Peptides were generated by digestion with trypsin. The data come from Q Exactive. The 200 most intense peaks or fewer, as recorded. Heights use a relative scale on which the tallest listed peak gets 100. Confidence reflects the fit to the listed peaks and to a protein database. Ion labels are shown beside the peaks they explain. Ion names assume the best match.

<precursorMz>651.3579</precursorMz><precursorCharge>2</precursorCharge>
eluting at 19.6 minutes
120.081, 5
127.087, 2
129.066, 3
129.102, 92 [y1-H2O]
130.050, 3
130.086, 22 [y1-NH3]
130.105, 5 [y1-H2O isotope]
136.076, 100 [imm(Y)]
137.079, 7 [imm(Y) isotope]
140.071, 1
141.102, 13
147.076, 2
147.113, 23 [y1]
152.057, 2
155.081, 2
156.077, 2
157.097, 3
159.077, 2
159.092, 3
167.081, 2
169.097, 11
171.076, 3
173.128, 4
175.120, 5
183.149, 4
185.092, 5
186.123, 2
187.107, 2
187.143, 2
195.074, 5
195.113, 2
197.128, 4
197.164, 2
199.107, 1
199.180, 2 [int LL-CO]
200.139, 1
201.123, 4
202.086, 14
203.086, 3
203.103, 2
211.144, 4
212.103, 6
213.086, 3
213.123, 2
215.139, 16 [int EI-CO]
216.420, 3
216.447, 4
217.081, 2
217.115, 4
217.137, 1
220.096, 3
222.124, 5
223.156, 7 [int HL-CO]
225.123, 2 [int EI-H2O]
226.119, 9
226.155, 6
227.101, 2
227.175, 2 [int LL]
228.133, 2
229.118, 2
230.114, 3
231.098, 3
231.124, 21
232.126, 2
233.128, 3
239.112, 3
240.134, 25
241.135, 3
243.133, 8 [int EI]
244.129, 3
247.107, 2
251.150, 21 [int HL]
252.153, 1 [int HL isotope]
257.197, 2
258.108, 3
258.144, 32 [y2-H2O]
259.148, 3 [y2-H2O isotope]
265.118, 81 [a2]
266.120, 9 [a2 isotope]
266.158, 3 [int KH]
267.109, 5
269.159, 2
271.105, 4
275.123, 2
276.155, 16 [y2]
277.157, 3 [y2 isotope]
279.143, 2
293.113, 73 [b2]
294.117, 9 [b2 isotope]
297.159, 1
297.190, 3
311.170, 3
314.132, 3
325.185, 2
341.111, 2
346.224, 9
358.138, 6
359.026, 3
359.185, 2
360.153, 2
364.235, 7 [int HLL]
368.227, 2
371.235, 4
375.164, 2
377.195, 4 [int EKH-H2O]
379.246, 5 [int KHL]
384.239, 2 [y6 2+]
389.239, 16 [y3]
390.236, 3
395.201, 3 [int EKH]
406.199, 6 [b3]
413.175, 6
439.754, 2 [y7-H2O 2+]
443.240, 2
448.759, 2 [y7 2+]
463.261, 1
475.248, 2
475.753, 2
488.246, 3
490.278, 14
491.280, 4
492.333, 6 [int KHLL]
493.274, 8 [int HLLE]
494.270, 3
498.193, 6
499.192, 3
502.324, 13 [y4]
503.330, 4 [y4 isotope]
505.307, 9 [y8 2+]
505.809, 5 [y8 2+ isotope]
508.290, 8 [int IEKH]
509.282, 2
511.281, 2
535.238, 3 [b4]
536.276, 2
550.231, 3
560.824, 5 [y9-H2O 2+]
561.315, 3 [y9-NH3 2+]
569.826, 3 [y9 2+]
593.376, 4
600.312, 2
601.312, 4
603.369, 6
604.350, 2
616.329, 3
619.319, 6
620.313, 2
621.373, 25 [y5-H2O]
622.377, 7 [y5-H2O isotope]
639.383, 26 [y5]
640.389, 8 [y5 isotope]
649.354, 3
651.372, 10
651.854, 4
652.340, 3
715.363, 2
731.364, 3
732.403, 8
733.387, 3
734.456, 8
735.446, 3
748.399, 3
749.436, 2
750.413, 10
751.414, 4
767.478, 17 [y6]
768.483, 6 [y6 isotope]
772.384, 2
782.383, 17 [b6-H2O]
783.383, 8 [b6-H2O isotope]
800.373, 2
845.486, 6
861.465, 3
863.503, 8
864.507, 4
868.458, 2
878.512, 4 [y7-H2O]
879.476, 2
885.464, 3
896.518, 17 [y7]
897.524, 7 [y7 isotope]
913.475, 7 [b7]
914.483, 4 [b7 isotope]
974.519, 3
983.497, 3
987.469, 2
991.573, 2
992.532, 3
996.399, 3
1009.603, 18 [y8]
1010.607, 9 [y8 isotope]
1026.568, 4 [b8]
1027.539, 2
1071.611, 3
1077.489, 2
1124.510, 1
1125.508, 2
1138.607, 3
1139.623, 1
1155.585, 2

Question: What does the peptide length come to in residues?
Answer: Peptide length = 10 residues.

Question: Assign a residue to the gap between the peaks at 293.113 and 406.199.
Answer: A gap of 113.086 fits leucine or isoleucine (L/I), residue mass 113.084.

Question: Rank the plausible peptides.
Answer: YEIEKHLLEK
Match probability: 0.99